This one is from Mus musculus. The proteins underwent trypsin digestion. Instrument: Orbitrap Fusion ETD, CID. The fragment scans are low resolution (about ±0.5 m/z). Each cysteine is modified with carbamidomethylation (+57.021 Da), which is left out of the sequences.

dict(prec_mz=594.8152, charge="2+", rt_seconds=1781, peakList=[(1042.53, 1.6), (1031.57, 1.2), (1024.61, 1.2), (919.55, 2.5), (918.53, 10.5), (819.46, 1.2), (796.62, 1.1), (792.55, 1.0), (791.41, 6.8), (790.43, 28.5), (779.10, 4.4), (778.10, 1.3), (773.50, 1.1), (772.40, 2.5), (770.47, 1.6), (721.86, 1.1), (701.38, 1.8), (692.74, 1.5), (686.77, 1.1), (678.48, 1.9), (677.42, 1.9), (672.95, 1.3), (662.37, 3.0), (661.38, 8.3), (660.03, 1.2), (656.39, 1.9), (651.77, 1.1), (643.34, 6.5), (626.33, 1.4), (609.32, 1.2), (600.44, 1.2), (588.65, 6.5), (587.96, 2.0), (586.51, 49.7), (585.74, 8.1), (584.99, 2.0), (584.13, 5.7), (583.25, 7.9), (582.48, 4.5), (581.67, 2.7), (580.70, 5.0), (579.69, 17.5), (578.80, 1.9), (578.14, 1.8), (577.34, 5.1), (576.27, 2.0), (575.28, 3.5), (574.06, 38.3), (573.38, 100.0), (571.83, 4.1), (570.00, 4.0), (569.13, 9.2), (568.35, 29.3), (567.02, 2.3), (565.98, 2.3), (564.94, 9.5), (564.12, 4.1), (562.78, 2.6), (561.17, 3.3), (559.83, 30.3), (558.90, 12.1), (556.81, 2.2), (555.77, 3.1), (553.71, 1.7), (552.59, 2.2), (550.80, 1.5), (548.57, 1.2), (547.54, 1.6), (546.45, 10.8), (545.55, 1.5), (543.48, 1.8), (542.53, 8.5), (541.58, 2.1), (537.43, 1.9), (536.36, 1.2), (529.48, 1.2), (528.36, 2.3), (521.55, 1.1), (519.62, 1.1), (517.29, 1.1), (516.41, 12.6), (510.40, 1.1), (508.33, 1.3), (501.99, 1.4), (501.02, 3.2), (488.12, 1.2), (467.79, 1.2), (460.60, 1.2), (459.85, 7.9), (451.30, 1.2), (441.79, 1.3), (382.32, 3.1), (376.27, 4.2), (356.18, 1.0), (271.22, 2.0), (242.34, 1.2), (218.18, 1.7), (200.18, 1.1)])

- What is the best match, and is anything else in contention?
  [Carbamyl]-NLKEDGISAAK
Posterior probability: 0.85
Competing matches: none

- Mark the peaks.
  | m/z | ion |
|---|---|
| 376.27 | y4 |
| 382.32 | b3-17 |
| 459.85 | y9(2+) |
| 516.41 | y10(2+) |
| 546.45 | y6 |
| 547.54 | y6 isotope |
| 585.74 | prec-18(2+) |
| 661.38 | y7 |
| 662.37 | y7 isotope |
| 772.40 | y8-18 |
| 773.50 | y8-18 isotope |
| 790.43 | y8 |
| 791.41 | y8 isotope |
| 918.53 | y9 |
| 919.55 | y9 isotope |

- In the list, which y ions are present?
  y4, y6, y7, y8, y9 and y10.

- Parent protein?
  Guanine nucleotide-binding protein G(o) subunit alpha (Gnao1, P18872), residues 22 to 32.

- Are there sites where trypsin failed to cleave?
  Missed cleavage count: 1; located after K3.